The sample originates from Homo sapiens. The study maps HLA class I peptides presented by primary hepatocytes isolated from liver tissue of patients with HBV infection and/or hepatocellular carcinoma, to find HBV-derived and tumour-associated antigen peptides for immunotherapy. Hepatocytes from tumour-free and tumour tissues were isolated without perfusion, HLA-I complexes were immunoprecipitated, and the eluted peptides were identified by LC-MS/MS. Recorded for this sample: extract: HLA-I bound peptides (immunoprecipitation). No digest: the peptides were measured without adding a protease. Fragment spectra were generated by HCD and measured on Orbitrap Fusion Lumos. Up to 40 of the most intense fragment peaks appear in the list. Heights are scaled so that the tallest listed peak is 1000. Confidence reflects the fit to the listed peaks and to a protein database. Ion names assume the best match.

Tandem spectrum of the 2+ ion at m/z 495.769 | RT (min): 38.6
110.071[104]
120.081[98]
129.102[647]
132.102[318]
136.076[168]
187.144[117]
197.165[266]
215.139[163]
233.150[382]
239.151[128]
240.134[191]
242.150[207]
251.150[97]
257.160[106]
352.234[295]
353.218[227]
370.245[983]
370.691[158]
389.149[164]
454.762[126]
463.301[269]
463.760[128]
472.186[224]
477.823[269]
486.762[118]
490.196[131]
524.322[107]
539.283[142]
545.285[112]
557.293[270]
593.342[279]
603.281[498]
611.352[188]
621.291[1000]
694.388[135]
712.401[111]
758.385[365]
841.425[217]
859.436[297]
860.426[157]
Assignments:
| m/z | ion |
|---|---|
| 621.29 | y6 |
| 370.25 | b3 |
| 603.28 | y6-H2O |
| 233.15 | y2 |
| 758.39 | b7 |
| 132.10 | y1 |
| 859.44 | b8 |
| 352.23 | b3-H2O |
| 593.34 | b6-H2O |
| 557.29 | y6-CH4SO |
| 353.22 | b3-NH3 |
| 841.43 | b8-H2O |
| 242.15 | int. QL |
| 240.13 | b2-NH3 |
| 611.35 | b6 |
| 389.15 | int. PGSM(ox) |
| 215.14 | y2-H2O |
| 370.69 | b7-H2O(2+) |
| 694.39 | b7-CH4SO |
| 490.20 | int. PGSM(ox)T |
| 239.15 | b2-H2O |
| 486.76 | precursor-H2O(2+) |
| 524.32 | b5 |
| 257.16 | b2 |
Assignment: KQLPGSM(ox)TI
How sure: 99%
Also possible: -
Bond coverage: 6 of 8
From protein: Tubulin-specific chaperone E (TBCE, Q15813)
Location: 463-471
Species: Homo sapiens
Precursor neutral mass: 989.523 Da
Stretches of unproven order: K1-Q2, P4-G5